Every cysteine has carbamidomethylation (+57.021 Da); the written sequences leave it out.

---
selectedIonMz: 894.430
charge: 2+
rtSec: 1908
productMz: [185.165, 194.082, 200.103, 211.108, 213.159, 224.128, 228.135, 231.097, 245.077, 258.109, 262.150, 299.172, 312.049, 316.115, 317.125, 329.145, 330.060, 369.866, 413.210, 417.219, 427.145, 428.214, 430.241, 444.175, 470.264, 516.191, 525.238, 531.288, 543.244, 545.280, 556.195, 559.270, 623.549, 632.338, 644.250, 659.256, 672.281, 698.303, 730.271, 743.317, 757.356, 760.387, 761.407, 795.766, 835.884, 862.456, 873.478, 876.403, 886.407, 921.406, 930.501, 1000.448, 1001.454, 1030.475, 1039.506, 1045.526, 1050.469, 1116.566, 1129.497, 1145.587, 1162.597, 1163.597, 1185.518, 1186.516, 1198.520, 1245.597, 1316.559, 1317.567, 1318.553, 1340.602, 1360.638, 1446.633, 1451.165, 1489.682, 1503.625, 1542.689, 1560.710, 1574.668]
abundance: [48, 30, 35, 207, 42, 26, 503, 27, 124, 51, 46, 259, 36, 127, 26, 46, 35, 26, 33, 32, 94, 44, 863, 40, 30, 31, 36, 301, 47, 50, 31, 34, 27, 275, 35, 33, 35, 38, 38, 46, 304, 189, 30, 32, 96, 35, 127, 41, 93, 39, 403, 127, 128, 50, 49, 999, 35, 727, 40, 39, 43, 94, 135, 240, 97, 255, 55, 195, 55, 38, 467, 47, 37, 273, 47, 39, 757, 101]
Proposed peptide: VQAEDEAN(+0.98)GLQTTPASR (99%)
Modified residues: deamidation on N8
Molecular formula: C72H118N22O31
Intensity explained: 71%
Bonds covered: 13 of 16
Protein's organism: Homo sapiens
Order not shown by the fragments: V1-Q2, P14-A15, S16-R17
Ions assigned: 200.10 QA internal, 211.11 b2-NH3, 228.14 b2, 245.08 ED internal, 262.15 y2, 299.17 b3, 316.12 AED internal, 329.15 QAE internal, 413.21 y4-NH3, 428.21 b4, 430.24 y4, 444.18 QAED internal, 525.24 b5-H2O, 531.29 y5, 543.24 b5, 632.34 y6, 672.28 b6, 743.32 b7, 760.39 y7, 835.88 y16-H2O(2+), 873.48 y8, 930.50 y9, 1045.53 y10, 1116.57 y11, 1245.60 y12, 1340.60 b13-H2O, 1360.64 y13, 1489.68 y14, 1542.69 y15-H2O, 1560.71 y15

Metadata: Source species: Homo sapiens. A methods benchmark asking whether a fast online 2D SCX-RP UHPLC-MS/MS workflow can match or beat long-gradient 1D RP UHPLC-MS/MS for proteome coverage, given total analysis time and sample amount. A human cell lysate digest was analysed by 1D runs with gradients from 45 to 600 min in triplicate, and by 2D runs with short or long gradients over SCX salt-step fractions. Sample conditions: run type: fraction series; material: cell lysate tryptic digest; method: 2D SCX-RP UHPLC-MS/MS, short gradients; fraction: SCX 5 mM salt step. Cleaved with trypsin. Acquired with HCD fragmentation.